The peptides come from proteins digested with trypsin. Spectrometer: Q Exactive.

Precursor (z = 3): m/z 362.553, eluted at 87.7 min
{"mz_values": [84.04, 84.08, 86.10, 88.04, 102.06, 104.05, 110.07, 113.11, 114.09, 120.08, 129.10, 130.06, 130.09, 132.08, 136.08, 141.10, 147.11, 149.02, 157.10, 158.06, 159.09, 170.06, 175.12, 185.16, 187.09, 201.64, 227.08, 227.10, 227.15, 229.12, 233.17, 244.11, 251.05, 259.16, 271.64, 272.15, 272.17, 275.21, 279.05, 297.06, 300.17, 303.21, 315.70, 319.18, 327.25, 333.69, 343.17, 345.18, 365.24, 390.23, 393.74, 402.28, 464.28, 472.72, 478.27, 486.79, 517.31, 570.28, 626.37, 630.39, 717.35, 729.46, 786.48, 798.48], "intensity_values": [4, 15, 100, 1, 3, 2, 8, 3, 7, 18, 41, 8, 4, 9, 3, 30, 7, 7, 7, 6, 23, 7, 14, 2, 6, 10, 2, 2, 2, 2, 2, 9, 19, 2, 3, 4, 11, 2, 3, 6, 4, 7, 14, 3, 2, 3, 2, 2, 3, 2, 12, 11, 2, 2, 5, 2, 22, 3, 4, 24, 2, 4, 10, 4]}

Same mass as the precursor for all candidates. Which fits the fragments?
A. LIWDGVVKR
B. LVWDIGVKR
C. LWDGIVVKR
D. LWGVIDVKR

Candidate D. Number of matched b and y ions: 5 for A, 5 for B, 8 for C and 14 for D.

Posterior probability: 0.99
Labelled peaks: y1 175.12, y2 303.21, y3 402.28, y3 2+ 201.64, y4 517.31, y4 2+ 259.16, y5 630.39, y5 2+ 315.70, y6 729.46, y6 2+ 365.24, y7 786.48, y7 2+ 393.74, y8 2+ 486.79, b2 300.17, y8-NH3 2+ 478.27, a2 272.17, int(GV-CO) 129.10, int(GV) 157.10, int(ID) 229.12, int(WG) 244.11, int(WGV) 343.17, immonium K-NH3 84.08, immonium L/I 86.10, immonium D 88.04, immonium W 159.09